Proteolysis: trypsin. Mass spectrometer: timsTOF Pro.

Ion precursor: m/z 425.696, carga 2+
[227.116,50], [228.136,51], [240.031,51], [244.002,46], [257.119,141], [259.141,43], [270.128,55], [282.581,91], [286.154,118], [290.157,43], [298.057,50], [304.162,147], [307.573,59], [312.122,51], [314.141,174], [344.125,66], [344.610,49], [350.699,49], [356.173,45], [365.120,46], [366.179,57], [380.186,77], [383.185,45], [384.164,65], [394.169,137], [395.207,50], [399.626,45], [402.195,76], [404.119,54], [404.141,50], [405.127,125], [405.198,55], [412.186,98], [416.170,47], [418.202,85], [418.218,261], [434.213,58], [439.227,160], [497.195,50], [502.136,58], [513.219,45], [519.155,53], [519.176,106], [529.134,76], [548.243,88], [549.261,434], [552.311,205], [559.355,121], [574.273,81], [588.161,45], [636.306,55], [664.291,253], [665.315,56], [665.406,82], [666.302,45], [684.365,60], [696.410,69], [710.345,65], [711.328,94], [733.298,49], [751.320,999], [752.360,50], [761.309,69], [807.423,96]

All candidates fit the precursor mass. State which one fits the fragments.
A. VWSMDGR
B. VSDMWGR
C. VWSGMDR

B. Count the b and y ions that match: 2 for A, 4 for B and 2 for C.

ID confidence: confident
Fragment matches: 418.218 = y(3) +WGR, 549.261 = y(4) +M, 664.291 = y(5) +D, 751.320 = y(6) +S, 733.298 = y(6)-H2O